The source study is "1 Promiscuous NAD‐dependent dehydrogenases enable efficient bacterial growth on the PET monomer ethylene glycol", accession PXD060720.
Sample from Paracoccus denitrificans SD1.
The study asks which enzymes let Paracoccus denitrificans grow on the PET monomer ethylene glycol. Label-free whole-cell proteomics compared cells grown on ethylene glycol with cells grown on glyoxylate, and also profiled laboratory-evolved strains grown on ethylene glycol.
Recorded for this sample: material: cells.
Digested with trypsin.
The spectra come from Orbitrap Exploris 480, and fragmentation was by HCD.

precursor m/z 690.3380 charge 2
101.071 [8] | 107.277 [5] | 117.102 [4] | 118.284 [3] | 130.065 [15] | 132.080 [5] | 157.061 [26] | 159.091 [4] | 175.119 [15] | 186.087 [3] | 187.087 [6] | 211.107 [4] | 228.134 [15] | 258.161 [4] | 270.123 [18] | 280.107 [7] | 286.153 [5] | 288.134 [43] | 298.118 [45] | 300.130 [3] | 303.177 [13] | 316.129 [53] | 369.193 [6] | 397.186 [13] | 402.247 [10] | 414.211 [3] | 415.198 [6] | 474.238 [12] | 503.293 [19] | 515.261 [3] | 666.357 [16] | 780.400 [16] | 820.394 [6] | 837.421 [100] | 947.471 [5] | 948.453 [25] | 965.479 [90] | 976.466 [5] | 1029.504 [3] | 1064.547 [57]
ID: EWVQGNYTVQR
Probability: 0.99
Competing matches: nothing close
Formula: C61H90N18O19 | Calculated mass: 1378.6630 Da | Matched intensity: 84% | Source protein: CTP synthase (pyrG, A1B8D4) | Protein positions: 422-432 | Species: Paracoccus denitrificans | Residues whose order the peaks leave open: E1-W2
Peaks accounted for:
837.42,y7+
965.48,y8+
1064.55,y9+
316.13,b2+
298.12,b2-H2O+
288.13,a2+
948.45,y8-NH3+
503.29,y4+
780.40,y6+
666.36,y5+
228.13,internal VQ
175.12,y1+
303.18,y2+
397.19,b3-H2O+
474.24,y8-H2O++
402.25,y3+
101.07,immonium Q
820.39,y7-NH3+
415.20,b3+
286.15,y2-NH3+
947.47,y8-H2O+
159.09,immonium W
414.21,internal WVQ
186.09,internal QG
300.13,internal QGN